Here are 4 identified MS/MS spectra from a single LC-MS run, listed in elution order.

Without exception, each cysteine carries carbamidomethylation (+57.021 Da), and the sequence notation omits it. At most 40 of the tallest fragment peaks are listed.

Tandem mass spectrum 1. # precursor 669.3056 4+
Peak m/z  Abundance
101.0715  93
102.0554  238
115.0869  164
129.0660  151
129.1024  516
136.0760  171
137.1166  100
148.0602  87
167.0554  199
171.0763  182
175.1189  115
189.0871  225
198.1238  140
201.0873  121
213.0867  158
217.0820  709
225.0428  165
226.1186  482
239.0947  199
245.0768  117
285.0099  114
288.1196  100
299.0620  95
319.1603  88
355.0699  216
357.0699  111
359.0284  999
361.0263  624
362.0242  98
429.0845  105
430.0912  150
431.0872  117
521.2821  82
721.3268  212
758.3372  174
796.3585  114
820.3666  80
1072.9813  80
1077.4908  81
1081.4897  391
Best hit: TDAPQPDVKEEEEEKEEEKDKGD (fairly high, 90%)
Bonds covered: 6 of 22
Observed mass: 2673.193 Da
Peaks accounted for:
101.0715 → immonium Q
102.0554 → immonium E
189.0871 → a2
217.0820 → b2
288.1196 → b3
319.1603 → y3
721.3268 → y18+++
796.3585 → y20+++
820.3666 → y7
1072.9813 → y18-NH3++
1077.4908 → y9
1081.4897 → y18++

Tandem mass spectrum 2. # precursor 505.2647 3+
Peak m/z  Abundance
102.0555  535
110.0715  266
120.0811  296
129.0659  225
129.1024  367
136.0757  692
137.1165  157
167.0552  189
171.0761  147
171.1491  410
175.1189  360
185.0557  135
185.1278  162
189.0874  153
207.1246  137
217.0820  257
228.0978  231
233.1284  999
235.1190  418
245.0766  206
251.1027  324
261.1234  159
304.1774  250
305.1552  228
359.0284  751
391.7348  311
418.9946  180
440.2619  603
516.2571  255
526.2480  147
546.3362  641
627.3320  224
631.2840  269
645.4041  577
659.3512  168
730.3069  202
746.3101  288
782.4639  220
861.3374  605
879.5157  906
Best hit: PYSSAEPHVSGVKR (fairly high, 90%)
Bonds covered: 6 of 13
Observed mass: 1512.772 Da
Peaks accounted for:
102.0555 → immonium E
110.0715 → immonium H
136.0757 → immonium Y
175.1189 → y1
207.1246 → internal PH-CO
233.1284 → a2
235.1190 → internal PH
251.1027 → internal YS
261.1234 → b2
391.7348 → y7++
440.2619 → y8++
546.3362 → y5
627.3320 → y12++
645.4041 → y6
782.4639 → y7
879.5157 → y8

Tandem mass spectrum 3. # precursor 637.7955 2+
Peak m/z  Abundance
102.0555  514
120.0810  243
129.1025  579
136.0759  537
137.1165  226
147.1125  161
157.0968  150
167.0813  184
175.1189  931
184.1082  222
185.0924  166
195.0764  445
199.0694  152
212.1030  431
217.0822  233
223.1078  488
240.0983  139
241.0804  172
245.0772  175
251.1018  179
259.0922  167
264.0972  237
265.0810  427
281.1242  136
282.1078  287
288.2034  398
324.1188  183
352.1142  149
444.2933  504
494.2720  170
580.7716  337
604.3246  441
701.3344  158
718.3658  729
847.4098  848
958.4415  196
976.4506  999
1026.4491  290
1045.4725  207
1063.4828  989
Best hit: NPSEENCGVIR (high, 99%)
Bonds covered: 9 of 10
Observed mass: 1273.576 Da
Peaks accounted for:
102.0555 → immonium E
129.1025 → internal GV-CO
157.0968 → internal GV
167.0813 → internal PS-H2O
175.1189 → y1
184.1082 → a2
185.0924 → internal PS
195.0764 → b2-NH3
199.0694 → internal SE-H2O
212.1030 → b2
217.0822 → internal SE
241.0804 → internal EE-H2O
259.0922 → internal EE
281.1242 → b3-H2O
282.1078 → b3-NH3
288.2034 → y2
444.2933 → y4
580.7716 → y10++
604.3246 → y5
701.3344 → y6-NH3
718.3658 → y6
847.4098 → y7
958.4415 → y8-H2O
976.4506 → y8
1045.4725 → y9-H2O
1063.4828 → y9

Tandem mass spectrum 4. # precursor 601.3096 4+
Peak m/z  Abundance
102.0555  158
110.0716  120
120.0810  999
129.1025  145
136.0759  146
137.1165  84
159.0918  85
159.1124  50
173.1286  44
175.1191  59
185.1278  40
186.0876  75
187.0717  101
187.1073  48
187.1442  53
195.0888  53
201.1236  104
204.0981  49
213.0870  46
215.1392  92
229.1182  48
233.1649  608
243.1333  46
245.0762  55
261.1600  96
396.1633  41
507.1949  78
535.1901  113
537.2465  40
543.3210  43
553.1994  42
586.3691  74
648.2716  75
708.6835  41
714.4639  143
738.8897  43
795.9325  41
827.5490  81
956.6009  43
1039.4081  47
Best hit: FIEGGDGHLFEDEEIKRLLQG (fairly high, 90%)
Bonds covered: 7 of 20
Observed mass: 2401.209 Da
Peaks accounted for:
102.0555 → immonium E
110.0716 → immonium H
120.0810 → immonium F
186.0876 → y2-H2O
187.0717 → y2-NH3
195.0888 → internal GH
204.0981 → y2
215.1392 → internal IE-CO
233.1649 → a2
243.1333 → internal IE
245.0762 → internal ED
261.1600 → b2
543.3210 → y9++
586.3691 → y5
714.4639 → y6
738.8897 → y12++
827.5490 → y7

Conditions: This one is from Homo sapiens. Note that fragmentation was by HCD.